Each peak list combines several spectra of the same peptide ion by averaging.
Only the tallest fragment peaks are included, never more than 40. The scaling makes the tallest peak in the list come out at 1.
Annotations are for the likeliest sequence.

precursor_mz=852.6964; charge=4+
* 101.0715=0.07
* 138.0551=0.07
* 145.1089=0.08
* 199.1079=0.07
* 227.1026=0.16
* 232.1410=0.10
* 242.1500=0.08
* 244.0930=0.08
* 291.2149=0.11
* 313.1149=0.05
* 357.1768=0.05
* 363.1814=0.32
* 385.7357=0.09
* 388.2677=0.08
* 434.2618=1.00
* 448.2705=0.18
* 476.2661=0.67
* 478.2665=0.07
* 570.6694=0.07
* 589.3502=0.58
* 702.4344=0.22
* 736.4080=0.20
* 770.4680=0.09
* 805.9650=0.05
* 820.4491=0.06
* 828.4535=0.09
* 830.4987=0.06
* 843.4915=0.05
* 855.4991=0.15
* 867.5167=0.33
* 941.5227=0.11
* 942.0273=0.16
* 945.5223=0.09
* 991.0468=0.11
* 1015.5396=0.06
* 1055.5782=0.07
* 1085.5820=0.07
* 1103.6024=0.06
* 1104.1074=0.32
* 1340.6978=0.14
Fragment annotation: 101.0715 (imm. Q), 145.1089 (cleaved tag), 199.1079 (internal PE-28), 227.1026 (internal PE), 232.1410 (b1), 242.1500 (internal LQ), 244.0930 (internal QD), 291.2149 (y1), 357.1768 (internal LQD), 363.1814 (b2), 385.7357 (y5(2+)), 388.2677 (y2), 434.2618 (y6(2+)), 448.2705 (a3), 476.2661 (b3), 589.3502 (b4), 702.4344 (b5), 770.4680 (y5), 805.9650 (y14-98(2+)), 830.4987 (b6), 855.4991 (y15-98(2+)), 867.5167 (y6), 941.5227 (y17-98(2+)), 942.0273 (y17-98(2+) 13C), 945.5223 (b7), 1055.5782 (y19-98(2+)), 1085.5820 (b9-18), 1104.1074 (y20-98(2+))
Proposed peptides: {"[iTRAQ4plex]-SMIILQDSAPEVGDVPRPAPAAT[Phospho]PPERPK[iTRAQ4plex]": "99%"}
Modifications: an iTRAQ 4-plex tag on the N-terminus, phosphorylation on T23 and an iTRAQ 4-plex tag on K29
Molecular formula: C141[13C]6H244N39[15N]2O47PS
Share of listed intensity explained: 84%
Protein: SH3 and multiple ankyrin repeat domains protein 3 (Shank3, Q4ACU6)
Protein's organism: Mus musculus
Stretches of unproven order: S8-T23, P25-R27

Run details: The analysed material came from Mus musculus. MS2 fragmentation method: HCD.